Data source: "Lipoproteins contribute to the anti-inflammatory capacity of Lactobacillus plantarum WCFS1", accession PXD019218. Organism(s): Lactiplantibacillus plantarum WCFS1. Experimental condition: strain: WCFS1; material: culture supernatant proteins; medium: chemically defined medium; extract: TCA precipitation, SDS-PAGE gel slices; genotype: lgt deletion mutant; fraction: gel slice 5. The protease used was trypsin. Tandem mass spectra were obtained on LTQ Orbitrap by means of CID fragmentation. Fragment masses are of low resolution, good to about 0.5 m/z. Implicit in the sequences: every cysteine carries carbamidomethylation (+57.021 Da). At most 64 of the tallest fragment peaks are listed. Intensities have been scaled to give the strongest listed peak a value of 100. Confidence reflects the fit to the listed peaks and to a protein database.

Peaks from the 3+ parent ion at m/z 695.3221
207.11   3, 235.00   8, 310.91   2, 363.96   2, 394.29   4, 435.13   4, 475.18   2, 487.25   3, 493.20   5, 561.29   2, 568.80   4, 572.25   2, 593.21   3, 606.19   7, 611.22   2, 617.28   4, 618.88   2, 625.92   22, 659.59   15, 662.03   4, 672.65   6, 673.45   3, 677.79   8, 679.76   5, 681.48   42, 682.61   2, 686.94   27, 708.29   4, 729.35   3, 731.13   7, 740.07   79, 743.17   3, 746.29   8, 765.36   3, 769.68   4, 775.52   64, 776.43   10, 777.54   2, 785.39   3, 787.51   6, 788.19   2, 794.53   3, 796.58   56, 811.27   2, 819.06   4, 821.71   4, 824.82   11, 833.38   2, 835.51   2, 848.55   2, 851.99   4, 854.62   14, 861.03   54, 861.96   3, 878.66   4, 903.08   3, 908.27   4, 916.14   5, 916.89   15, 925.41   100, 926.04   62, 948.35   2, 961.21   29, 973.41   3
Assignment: YAEELVENYWNTHSNSK
Assignment confidence: 99%
Alternatives: -
Error: +7.8 ppm | Backbone bonds with an ion: 11 of 16 | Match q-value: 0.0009 | From protein: Prophage P1 protein 2, mitogenic factor, cell surface lipoprotein (lp_0625, F9UL89) | Location: 215-231 | Protein's organism: Lactiplantibacillus plantarum
Peak annotations:
207.11   3 [a2], 235.00   8 [b2], 310.91   2 [none], 363.96   2 [none], 394.29   4 [none], 435.13   4 [y4], 475.18   2 [none], 487.25   3 [y8^2+], 493.20   5 [b4], 561.29   2 [none], 568.80   4 [none], 572.25   2 [y5], 593.21   3 [none], 606.19   7 [b5], 611.22   2 [none], 617.28   4 [none], 618.88   2 [none], 625.92   22 [y10^2+], 659.59   15 [none], 662.03   4 [none], 672.65   6 [none], 673.45   3 [none], 677.79   8 [none], 679.76   5 [none], 681.48   42 [y11-18^2+], 682.61   2 [none], 686.94   27 [none], 708.29   4 [none], 729.35   3 [none], 731.13   7 [none], 740.07   79 [y12^2+], 743.17   3 [none], 746.29   8 [none], 765.36   3 [none], 769.68   4 [none], 775.52   64 [none], 776.43   10 [none], 777.54   2 [none], 785.39   3 [none], 787.51   6 [none], 788.19   2 [none], 794.53   3 [none], 796.58   56 [y13^2+], 811.27   2 [none], 819.06   4 [none], 821.71   4 [none], 824.82   11 [none], 833.38   2 [none], 835.51   2 [none], 848.55   2 [none], 851.99   4 [none], 854.62   14 [none], 861.03   54 [y14^2+], 861.96   3 [none], 878.66   4 [none], 903.08   3 [none], 908.27   4 [none], 916.14   5 [none], 916.89   15 [none], 925.41   100 [y15^2+], 926.04   62 [b15^2+], 948.35   2 [b8], 961.21   29 [y16^2+], 973.41   3 [y8]